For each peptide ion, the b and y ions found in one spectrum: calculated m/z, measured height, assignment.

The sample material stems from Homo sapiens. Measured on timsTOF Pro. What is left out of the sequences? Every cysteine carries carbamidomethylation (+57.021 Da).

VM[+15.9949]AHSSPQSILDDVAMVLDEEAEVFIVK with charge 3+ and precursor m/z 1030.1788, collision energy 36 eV
246.18 50 y2
318.15 32 b3
359.27 38 y3
427.69 72 b8++
471.21 57 b9++
506.33 67 y4
527.75 82 b10++
584.29 37 b11++
605.40 32 y5
629.27 45 b6
641.81 56 b12++
646.34 71 y11++
699.32 42 b13++
734.44 35 y6
748.86 52 b14++
761.40 32 y13++
784.37 73 b15++
796.92 42 y14++
805.48 62 y7
849.89 44 b16++
899.43 100 b17++
903.96 49 y16++
934.52 23 y8
941.41 4 b9
955.97 82 b18++
1013.48 26 b19++
1018.02 23 y18++
1054.50 40 b10
1063.57 23 y9
1078.01 21 b20++
1118.08 11 y20++
1142.53 57 b21++
1167.58 10 b11
1178.05 48 b22++
1178.59 12 y10
1242.57 53 b23++
1282.61 15 b12
1291.68 17 y11
1292.10 31 b24++
1365.64 17 b25++
1390.75 46 y12
1397.64 31 b13

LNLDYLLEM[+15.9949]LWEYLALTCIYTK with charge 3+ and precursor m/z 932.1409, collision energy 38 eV
248.16 21 y2
341.22 61 b3
411.22 47 y3
456.25 44 b4
524.31 88 y4
619.31 42 b5
684.34 100 y5
732.39 41 b6
785.39 49 y6
845.48 52 b7
898.47 36 y7
910.95 47 y14++
969.51 37 y8
974.52 25 b8
1082.59 38 y9
1121.55 11 b9
1234.64 27 b10
1245.65 23 y10
1420.72 17 b11

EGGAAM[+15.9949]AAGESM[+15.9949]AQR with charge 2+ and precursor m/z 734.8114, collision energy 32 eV
303.18 58 y2
315.13 77 b4
374.21 48 y3
521.25 85 y4
533.20 47 b6
604.24 56 b7
608.28 77 y5
675.28 71 b8
732.30 90 b9
737.32 39 y6
794.35 100 y7
865.38 41 y8
936.42 57 y9
1083.46 25 y10
1154.49 37 y11
1166.45 53 b13

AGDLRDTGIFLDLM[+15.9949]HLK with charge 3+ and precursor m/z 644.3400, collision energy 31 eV
260.20 28 y2
386.70 58 y6++
397.26 57 y3
443.25 52 y7++
450.23 49 b9++
516.78 51 y8++
523.77 62 b10++
544.29 32 y4
580.31 54 b11++
637.82 46 b12++
657.38 35 y5
729.35 23 b7
772.40 56 y6
786.37 100 b8
787.92 48 y13++
836.41 30 b15++
844.46 61 y14++
885.49 58 y7
899.46 64 b9
1032.55 4 y8
1046.53 51 b10

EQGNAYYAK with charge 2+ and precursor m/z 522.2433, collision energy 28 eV
218.15 65 y2
258.11 31 b2
381.21 100 y3
544.28 34 y4
615.31 58 y5
729.36 47 y6
786.38 69 y7

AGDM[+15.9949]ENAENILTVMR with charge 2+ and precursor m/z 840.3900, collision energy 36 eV
244.09 68 b3
306.16 48 y2
391.13 59 b4
405.23 65 y3
506.28 100 y4
520.17 54 b5
619.36 48 y5
634.21 43 b6
705.25 49 b7
732.44 27 y6
834.29 62 b8
846.49 51 y7
948.34 11 b9
975.53 45 y8
1046.57 17 y9
1061.42 22 b10
1160.61 30 y10
1174.50 30 b11
1275.55 32 b12

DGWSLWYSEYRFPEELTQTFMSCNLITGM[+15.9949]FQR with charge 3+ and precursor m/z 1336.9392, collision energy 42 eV
303.18 100 y2
359.14 58 b3
446.17 61 b4
450.25 53 y3
559.25 78 b5
597.28 31 y4
628.30 73 y10++
654.30 30 y5
745.33 34 b6
755.35 65 y6
861.39 8 y14++
868.43 68 y7
975.95 42 y16++
995.43 40 b8
1029.97 38 b16++
1095.56 29 y9
1144.52 22 b18++
1195.04 47 b19++
1210.06 41 y20++
1255.59 63 y10
1268.58 32 b20++
1334.10 65 b21++
1342.62 6 y11
1377.61 36 b22++

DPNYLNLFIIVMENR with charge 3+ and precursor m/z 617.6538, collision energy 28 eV
327.13 49 b3
418.20 64 y3
549.24 80 y4
603.28 58 b5
648.31 100 y5
717.32 28 b6
761.40 48 y6
830.40 36 b7
874.48 73 y7
977.47 20 b8
1090.56 64 b9

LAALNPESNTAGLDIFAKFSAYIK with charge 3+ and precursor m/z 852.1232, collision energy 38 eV
369.25 41 b4
483.29 100 b5
494.30 48 y4
594.34 56 y10++
709.39 5 b7
728.40 27 y6
736.91 47 y13++
822.95 38 y15++
856.49 38 y7
879.97 30 y16++
923.49 56 y17++
927.53 28 y8
988.01 32 y18++
1036.54 38 y19++
1074.60 43 y9
1093.56 48 y20++
1148.09 32 b22++
1150.10 65 y21++
1187.68 10 y10

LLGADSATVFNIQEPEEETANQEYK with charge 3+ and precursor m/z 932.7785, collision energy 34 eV
310.18 51 y2
439.22 49 y3
567.28 56 y4
628.33 35 b7
669.30 60 y11++
681.32 42 y5
729.38 46 b8
733.82 62 y12++
752.36 17 y6
797.85 77 y13++
828.45 47 b9
853.41 100 y7
854.39 62 y14++
911.41 62 y15++
975.51 6 b10
982.45 54 y8
984.94 53 y16++
1085.00 64 y18++
1089.56 19 b11
1111.49 7 y9
1202.64 42 b12
1240.53 6 y10
1337.59 43 y11
1466.63 52 y12

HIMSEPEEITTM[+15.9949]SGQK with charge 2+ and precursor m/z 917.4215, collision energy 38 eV
382.19 93 b3
469.22 54 b4
598.27 100 b5
824.36 34 b7
881.44 33 y8
1236.58 63 y11
1452.65 72 y13